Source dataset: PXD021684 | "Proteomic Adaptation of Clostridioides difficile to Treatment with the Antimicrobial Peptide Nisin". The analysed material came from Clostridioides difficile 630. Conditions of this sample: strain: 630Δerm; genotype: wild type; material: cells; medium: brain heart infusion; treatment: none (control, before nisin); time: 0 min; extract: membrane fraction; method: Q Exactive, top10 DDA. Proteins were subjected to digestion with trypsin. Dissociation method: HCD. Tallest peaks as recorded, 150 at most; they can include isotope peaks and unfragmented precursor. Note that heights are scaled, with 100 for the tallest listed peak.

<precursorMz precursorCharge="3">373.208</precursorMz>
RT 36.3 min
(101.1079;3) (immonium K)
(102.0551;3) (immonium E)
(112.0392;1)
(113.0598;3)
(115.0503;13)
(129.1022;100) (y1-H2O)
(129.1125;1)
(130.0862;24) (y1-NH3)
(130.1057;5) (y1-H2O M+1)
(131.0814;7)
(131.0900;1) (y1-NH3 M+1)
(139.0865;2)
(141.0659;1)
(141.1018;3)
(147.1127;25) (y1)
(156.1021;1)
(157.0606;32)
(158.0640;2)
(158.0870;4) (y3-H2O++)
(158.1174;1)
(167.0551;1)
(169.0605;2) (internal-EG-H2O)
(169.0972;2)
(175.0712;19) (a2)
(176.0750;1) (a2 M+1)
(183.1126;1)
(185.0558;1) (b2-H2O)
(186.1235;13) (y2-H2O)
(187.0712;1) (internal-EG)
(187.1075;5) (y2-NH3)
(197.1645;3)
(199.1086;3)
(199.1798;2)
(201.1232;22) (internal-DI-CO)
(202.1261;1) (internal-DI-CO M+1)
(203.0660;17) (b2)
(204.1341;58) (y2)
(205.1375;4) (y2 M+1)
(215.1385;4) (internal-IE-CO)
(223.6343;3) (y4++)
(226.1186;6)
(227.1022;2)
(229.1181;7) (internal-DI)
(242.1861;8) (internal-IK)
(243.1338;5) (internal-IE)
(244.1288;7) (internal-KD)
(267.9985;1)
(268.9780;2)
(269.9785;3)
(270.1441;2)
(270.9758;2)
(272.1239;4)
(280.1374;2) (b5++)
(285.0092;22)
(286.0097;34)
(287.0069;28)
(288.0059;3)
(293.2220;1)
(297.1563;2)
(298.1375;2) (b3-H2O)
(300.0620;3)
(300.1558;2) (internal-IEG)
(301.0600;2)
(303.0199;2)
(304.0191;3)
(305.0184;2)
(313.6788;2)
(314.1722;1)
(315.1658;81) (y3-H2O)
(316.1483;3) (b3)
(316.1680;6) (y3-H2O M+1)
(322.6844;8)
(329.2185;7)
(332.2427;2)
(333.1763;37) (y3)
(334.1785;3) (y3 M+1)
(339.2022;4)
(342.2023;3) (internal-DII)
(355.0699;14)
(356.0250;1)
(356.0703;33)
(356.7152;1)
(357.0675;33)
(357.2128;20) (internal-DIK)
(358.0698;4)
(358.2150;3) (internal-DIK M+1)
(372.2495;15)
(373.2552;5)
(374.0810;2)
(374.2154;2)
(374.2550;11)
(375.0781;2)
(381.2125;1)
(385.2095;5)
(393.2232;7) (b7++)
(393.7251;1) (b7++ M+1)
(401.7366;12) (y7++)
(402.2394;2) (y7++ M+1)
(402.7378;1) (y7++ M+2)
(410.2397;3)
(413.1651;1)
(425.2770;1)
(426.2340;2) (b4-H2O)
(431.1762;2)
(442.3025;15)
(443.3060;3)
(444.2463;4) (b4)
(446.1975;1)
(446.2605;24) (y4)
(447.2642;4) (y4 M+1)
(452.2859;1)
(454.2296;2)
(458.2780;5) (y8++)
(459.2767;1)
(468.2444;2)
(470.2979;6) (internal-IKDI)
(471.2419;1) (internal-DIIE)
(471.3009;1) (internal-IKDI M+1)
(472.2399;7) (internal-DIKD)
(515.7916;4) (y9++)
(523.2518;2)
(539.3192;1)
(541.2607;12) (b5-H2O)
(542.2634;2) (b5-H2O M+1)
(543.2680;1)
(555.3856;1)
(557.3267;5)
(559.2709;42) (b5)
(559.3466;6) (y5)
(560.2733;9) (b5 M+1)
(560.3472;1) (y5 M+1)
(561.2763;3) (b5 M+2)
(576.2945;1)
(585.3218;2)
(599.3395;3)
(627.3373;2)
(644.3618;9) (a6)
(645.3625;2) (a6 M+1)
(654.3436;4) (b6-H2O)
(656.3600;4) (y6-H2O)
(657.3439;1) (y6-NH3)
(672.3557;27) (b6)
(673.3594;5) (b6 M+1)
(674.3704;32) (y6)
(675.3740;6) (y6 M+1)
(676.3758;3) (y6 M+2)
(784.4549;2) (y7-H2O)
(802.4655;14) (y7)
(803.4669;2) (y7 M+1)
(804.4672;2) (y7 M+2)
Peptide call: SDIKDIIEGK, 99%
Modifications: none | Formula: C48H84N12O18 | Bonds covered: 9 of 9 | Order not fixed by the main ion series: none